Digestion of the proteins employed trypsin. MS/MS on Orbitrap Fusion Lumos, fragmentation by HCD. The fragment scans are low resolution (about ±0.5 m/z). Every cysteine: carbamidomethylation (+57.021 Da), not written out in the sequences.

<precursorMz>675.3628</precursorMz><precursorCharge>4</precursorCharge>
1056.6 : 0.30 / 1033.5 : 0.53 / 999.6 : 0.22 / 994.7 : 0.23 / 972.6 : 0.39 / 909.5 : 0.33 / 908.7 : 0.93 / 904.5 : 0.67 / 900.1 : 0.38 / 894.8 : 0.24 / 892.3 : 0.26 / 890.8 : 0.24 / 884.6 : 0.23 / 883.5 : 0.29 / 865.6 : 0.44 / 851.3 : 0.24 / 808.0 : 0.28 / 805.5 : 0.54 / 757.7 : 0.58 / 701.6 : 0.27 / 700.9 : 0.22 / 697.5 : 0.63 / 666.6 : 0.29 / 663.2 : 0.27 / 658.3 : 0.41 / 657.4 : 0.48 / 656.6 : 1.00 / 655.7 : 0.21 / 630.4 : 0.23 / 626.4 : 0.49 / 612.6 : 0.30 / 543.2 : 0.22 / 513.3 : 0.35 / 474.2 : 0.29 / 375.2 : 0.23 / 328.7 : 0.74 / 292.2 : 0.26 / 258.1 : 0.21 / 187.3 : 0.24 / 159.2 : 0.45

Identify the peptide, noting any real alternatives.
{"KVIDGIAWSNTLTDKGDEVPALVEK": "99%"}

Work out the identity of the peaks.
[(159.2, "immonium W"), (258.1, "y2-18"), (328.7, "y6^2"), (375.2, "y3"), (513.3, "b5"), (626.4, "b6"), (656.6, "y6"), (657.4, "y6+i"), (697.5, "b7"), (700.9, "y13^2 or b13^2"), (757.7, "y14^2 or b14^2"), (808.0, "y15^2"), (883.5, "b8"), (908.7, "y17^2"), (972.6, "b18^2"), (999.6, "y9"), (1056.6, "y10")]

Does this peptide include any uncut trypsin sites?
2 missed, following K1 and K15.

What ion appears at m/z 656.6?
The ion y6 gives the peak at m/z 656.6; it corresponds to the last 6 residues (PALVEK), charge 1+.

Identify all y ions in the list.
y3, y6, y9, y10, y15 and y17.